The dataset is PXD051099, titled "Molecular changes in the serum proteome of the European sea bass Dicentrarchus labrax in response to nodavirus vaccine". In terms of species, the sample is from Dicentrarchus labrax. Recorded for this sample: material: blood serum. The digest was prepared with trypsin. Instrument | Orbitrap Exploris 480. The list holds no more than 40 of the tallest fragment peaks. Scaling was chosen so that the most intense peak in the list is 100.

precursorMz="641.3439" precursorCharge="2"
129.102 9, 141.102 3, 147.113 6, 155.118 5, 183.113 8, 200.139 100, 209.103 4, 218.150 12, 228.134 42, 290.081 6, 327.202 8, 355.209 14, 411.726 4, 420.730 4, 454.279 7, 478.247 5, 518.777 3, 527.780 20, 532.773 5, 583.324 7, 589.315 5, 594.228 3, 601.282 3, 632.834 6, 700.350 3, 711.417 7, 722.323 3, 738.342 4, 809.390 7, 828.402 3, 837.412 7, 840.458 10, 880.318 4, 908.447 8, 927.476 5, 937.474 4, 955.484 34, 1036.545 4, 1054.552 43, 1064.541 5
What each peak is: y1+ 147.113; y2+ 218.150; y3+ 355.209; y4+ 454.279; y5+ 583.324; y6+ 711.417; y7+ 840.458; y7++ 420.730; y8+ 955.484; y8++ 478.247; y9+ 1054.552; y9++ 527.780; b2+ 228.134; b3+ 327.202; b7+ 828.402; b8+ 927.476; b9+ 1064.541; b9++ 532.773; y1-H2O+ 129.102; y7-H2O++ 411.726; y8-H2O+ 937.474; y9-H2O+ 1036.545; y9-H2O++ 518.777; a2+ 200.139; precursor-NH3++ 632.834; int. HA 209.103
Assignment: NIVDEKEVHAK (confident, 99%)
Mods: none | Molecular formula: C55H92N16O19 | Calculated mass: 1280.6725 Da | Matched intensity: 84% | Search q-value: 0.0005 | Protein match: C3/C5 convertase (LOC127363596, A0A8C4EH92) | Residues: 643-653 | Protein's organism: Dicentrarchus labrax | Peptide ends: one end was not made by the enzyme